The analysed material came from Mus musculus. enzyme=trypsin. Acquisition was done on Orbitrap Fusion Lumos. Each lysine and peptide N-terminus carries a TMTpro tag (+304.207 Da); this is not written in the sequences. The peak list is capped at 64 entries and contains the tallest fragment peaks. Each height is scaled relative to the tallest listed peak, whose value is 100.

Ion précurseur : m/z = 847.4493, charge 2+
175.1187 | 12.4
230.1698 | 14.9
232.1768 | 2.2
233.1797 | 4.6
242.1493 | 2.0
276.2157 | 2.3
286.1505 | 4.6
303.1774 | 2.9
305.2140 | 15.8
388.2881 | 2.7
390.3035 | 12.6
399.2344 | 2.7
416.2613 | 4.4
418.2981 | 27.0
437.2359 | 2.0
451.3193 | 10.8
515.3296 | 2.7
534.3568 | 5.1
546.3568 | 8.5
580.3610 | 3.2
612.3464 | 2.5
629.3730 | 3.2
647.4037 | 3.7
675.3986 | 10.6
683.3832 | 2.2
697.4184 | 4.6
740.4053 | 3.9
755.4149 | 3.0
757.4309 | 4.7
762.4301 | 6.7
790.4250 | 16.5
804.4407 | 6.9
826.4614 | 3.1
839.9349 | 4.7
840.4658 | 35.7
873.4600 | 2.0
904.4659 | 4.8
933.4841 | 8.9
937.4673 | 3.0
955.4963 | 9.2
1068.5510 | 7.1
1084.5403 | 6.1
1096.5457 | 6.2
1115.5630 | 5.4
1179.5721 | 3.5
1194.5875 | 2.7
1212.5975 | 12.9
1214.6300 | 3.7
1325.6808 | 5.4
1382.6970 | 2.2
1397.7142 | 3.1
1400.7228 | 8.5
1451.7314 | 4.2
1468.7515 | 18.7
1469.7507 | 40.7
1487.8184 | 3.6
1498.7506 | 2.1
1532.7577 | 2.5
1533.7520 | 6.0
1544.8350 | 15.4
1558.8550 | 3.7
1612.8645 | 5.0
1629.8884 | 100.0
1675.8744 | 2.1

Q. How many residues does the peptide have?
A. It contains 11 residues.

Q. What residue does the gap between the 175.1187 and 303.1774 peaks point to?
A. The spacing comes out at 128.0587. That corresponds to glutamine (Q), residue mass 128.0586.

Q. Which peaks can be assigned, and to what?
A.
175.1187 y1
286.1505 y2-NH3
303.1774 y2
305.2140 tag ion
390.3035 a1
399.2344 y3-NH3
416.2613 y3
418.2981 b1
515.3296 y4
546.3568 b2
612.3464 y5-NH3
629.3730 y5
647.4037 a3
675.3986 b3
740.4053 y6-NH3
757.4309 y6
762.4301 a4
790.4250 b4
840.4658 y7-CH4SO
873.4600 b5-CH4SO
904.4659 y7
937.4673 b5
955.4963 y8-CH4SO
1084.5403 y9-CH4SO
1115.5630 b7-CH4SO
1179.5721 b7
1212.5975 y10-CH4SO
1214.6300 b8-CH4SO

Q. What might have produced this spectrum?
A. LQEDM(+15.99)QNVLQR (confidence 99%)

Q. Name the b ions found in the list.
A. b1, b2, b3, b4, b5 and b7.

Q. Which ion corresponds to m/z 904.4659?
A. That peak, m/z 904.4659, is y7: the last 7 residues (MQNVLQR), charge 1+.